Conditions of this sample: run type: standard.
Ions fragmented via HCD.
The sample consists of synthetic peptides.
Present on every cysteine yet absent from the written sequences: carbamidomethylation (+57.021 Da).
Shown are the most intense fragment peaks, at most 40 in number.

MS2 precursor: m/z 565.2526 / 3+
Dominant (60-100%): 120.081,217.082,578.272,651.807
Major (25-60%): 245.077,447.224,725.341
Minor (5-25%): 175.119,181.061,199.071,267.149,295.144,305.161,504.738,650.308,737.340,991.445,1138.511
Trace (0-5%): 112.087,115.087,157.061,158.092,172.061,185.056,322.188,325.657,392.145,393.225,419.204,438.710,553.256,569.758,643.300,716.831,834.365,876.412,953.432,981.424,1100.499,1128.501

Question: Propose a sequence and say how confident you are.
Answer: DEFFFDRSPCAFR
Conf.: secure, 99%

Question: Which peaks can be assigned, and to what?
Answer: {"imm. R-17": 112.087, "imm. F": 120.081, "y1-17": 158.092, "y1": 175.119, "a2": 217.082, "b2": 245.077, "int. FF-28": 267.149, "int. FF": 295.144, "y2-17": 305.161, "y2": 322.188, "y5^2": 325.657, "b3": 392.145, "y3": 393.225, "int. FDR": 419.204, "y7-17^2": 438.710, "y7^2": 447.224, "y8^2": 504.738, "y4": 553.256, "y9-17^2": 569.758, "y9^2": 578.272, "y5": 650.308, "y10^2": 651.807, "y11-17^2": 716.831, "y11^2": 725.341, "y6": 737.340, "y7-17": 876.412, "y8-17": 991.445, "y9-17": 1138.511}

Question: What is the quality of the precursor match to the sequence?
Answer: +0.3 ppm, based on a calculated m/z of 565.2524.

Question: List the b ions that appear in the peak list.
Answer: b2 and b3.

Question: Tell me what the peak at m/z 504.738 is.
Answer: At m/z 504.738 the ion is y8^2, which denotes the last 8 residues (DRSPCAFR), charge 2+.

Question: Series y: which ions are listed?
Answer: y1, y2, y3, y4, y5, y6, y7, y8, y9, y10 and y11.